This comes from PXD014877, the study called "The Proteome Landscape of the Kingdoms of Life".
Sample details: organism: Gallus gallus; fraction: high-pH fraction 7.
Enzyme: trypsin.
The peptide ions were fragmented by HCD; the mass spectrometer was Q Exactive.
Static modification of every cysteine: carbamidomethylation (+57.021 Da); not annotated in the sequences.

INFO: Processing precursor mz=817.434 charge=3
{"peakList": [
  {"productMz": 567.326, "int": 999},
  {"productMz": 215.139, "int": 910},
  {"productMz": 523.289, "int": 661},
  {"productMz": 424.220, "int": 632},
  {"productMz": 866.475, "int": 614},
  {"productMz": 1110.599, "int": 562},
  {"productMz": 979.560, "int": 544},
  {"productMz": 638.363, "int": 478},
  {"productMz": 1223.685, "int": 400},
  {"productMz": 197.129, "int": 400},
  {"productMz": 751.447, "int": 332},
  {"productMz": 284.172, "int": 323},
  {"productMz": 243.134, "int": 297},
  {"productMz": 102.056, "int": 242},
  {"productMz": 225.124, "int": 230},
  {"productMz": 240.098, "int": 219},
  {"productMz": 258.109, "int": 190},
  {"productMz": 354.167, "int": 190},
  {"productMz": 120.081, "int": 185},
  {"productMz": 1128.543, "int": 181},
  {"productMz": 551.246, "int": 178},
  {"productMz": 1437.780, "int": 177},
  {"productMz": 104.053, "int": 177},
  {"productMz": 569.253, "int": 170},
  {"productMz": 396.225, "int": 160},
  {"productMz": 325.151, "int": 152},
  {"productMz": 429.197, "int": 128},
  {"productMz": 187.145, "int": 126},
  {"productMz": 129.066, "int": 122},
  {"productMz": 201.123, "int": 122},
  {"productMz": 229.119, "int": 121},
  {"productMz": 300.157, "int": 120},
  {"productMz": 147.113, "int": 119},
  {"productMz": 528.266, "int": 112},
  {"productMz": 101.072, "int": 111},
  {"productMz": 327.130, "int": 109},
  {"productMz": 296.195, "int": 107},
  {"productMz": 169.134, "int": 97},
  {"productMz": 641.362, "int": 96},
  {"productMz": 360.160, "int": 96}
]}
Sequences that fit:
1. EIEQSIEALDVLMLDLAPSVHK (prob. 99%)
PTMs: none
Intensity explained: 72%
Backbone bonds with an ion: 12 of 21
Stretches of unproven order: E1-I2, E3-L9, P18-V20
Assigned peaks: y1 147.113; y2 284.172; y5 567.326; y6 638.363; y7 751.447; y8 866.475; y9 979.560; y10 1110.599; y11 1223.685; y13 1437.780; b2 243.134; b10 1128.543; b2-H2O 225.124; b3-H2O 354.167; b5-H2O 569.253; a1 102.056; a2 215.139; internal SI 201.123; internal LD 229.119; internal EQ-H2O 240.098; internal EQ 258.109; internal ALD 300.157; internal MLD 360.160; internal EALD 429.197; immonium Q 101.072; immonium M 104.053